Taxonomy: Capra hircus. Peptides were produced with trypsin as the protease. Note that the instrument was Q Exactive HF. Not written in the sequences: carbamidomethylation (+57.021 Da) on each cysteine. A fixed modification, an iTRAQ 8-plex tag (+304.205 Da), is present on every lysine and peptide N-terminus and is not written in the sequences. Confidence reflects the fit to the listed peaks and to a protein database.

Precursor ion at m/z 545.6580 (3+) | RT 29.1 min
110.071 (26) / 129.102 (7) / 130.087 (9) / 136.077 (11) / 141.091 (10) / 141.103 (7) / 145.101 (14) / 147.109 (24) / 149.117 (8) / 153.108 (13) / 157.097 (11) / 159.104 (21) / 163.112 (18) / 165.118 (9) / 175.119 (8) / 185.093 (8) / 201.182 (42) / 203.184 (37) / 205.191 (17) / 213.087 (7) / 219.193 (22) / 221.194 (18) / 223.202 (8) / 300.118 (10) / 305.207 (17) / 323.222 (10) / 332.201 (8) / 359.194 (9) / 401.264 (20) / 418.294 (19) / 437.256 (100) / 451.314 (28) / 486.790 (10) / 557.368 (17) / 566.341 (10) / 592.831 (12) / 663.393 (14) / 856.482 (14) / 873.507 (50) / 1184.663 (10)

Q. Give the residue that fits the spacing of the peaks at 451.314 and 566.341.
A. The distance between the peaks is 115.027, which fits the residue mass of aspartate (D), 115.027.

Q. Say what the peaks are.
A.
* 451.314 = y1
* 566.341 = y2
* 663.393 = y3
* 332.201 = y3^2
* 418.294 = b1
* 873.507 = b5
* 437.256 = b5^2
* 486.790 = b6^2
* 1184.663 = b8
* 592.831 = b8^2
* 557.368 = b2-NH3
* 856.482 = b5-NH3
* 157.097 = PS-CO internal
* 185.093 = PS internal
* 213.087 = PD internal
* 300.118 = PSD internal

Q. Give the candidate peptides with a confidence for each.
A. LRPSDVPDK
Conf.: very strong

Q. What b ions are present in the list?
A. b1, b5, b6 and b8.

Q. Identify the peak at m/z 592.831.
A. m/z 592.831 corresponds to b8^2, i.e. the first 8 residues (LRPSDVPD), charge 2+.